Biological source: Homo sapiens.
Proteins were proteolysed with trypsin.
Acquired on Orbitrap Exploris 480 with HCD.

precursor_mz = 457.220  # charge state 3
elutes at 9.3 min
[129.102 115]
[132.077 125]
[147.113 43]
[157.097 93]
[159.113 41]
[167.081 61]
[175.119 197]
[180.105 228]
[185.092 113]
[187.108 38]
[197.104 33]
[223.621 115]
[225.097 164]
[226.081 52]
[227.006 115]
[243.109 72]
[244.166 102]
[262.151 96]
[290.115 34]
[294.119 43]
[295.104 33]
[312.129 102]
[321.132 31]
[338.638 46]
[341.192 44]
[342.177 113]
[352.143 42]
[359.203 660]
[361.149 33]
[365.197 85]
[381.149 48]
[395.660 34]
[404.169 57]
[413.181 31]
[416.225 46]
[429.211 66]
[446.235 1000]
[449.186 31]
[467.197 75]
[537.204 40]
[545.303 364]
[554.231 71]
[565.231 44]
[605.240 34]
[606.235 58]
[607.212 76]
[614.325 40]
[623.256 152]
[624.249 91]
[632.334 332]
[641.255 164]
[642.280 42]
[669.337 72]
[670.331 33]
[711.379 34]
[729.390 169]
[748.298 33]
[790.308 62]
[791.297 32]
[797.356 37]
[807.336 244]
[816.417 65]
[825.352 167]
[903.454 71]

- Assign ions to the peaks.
  y1 175.119
y2 262.151
y3 359.203
y3^2 180.105
y4 446.235
y4^2 223.621
y5 545.303
y6 632.334
y7 729.390
y7^2 365.197
y8 816.417
y9 903.454
b2 243.109
b4 467.197
b5 554.231
b6 641.255
b6^2 321.132
b8 825.352
b8^2 413.181
y3-18 341.192
y3-17 342.177
y4-17 429.211
y6-18 614.325
y7-18 711.379
b2-18 225.097
b2-17 226.081
b3-18 312.129
b4-18 449.186
b5-17 537.204
b6-18 623.256
b7-17^2 361.149
b8-18 807.336
b8-18^2 404.169
a8 797.356
internal SP-28 157.097
internal SV-28 159.113
internal SP-18 167.081
internal SP 185.092
internal SV 187.108

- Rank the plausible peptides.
  NQSHSSPSVSPSR
Probability correct: 0.99
Close rivals: none

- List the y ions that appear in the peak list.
  y1, y2, y3, y4, y5, y6, y7, y8 and y9.